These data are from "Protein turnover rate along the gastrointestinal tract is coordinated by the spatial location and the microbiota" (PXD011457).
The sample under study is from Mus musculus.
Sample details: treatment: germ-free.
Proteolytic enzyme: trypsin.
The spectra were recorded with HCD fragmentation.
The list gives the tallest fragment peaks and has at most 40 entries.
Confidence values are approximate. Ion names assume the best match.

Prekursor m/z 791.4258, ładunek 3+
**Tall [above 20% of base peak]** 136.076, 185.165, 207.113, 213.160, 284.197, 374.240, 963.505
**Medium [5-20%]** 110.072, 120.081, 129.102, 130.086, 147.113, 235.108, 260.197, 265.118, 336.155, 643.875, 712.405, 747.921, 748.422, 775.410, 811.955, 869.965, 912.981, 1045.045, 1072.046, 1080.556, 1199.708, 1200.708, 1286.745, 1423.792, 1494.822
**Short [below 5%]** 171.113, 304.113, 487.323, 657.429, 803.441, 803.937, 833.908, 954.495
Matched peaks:
m/z 110.072: imm H
m/z 129.102: y1-H2O
m/z 130.086: y1-NH3
m/z 136.076: imm Y
m/z 147.113: y1
m/z 171.113: internal VA
m/z 185.165: a2
m/z 207.113: internal AY-CO
m/z 213.160: b2
m/z 235.108: internal AY
m/z 260.197: y2
m/z 265.118: internal YT
m/z 284.197: b3
m/z 304.113: internal TSD
m/z 336.155: internal AYT
m/z 374.240: y4
m/z 487.323: y5
m/z 643.875: y13^2
m/z 657.429: y7
m/z 712.405: y14^2
m/z 747.921: y15^2
m/z 748.422: y15^2 iso1
m/z 803.441: y16-NH3^2
m/z 803.937: y16-NH3^2 iso1
m/z 811.955: y16^2
m/z 912.981: y18^2
m/z 954.495: y19-H2O^2
m/z 963.505: y19^2
m/z 1045.045: y20^2
m/z 1072.046: y21-NH3^2
m/z 1080.556: y21^2
m/z 1199.708: y12
m/z 1200.708: y12 iso1
m/z 1286.745: y13
m/z 1423.792: y14
Best match: LVAYTSDQAHSSVERAGLIGGIK, probability 99%
Modified residues: none; Precursor error: +2.5 ppm; Explained intensity: 95%; Cleavages seen: 14 of 22; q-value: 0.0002; Protein match: Aromatic-L-amino-acid decarboxylase (Ddc, O88533); Protein positions: 183-205; Organism: Mus musculus; Order taken from the database: L1-V2, S6-D7, S12-A16, G17-L18